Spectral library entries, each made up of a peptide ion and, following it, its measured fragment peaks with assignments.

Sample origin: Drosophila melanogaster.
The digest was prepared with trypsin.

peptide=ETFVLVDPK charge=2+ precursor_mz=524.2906
110.071 21
120.081 100 imm. F
129.102 13 y1-H2O
130.086 6 y1-NH3
136.076 8
140.071 6
147.113 11 y1
158.081 4
175.120 15
181.527 4
185.092 8
185.166 6 int(VL-CO)
187.145 8
195.076 4
197.130 4
201.124 19
203.103 6 a2
213.088 10 b2-H2O
213.161 4 int(VL)
215.140 8
219.150 9 int(FV-CO)
226.156 9 y2-H2O
233.166 19
244.167 92 y2
247.145 7 int(FV)
258.101 3
261.161 5
274.189 5
314.150 4
328.190 4 int(LVD)
342.147 9
355.713 3
359.195 9 y3
360.158 9 b3-H2O
380.149 4
387.273 6
431.233 8
434.232 5
458.265 11 y4
459.228 7 b4-H2O
520.768 3
534.343 4
537.270 4
571.350 31 y5
584.969 3
588.376 4
590.980 5
604.252 4
634.280 5
648.389 7
649.276 4
662.375 4
670.421 10 y6
702.404 6
730.394 9
751.386 4
817.489 11 y7
820.441 7
821.441 14
832.480 10
843.482 4
867.454 4
885.463 8
903.479 13
Chance of being right: 0.99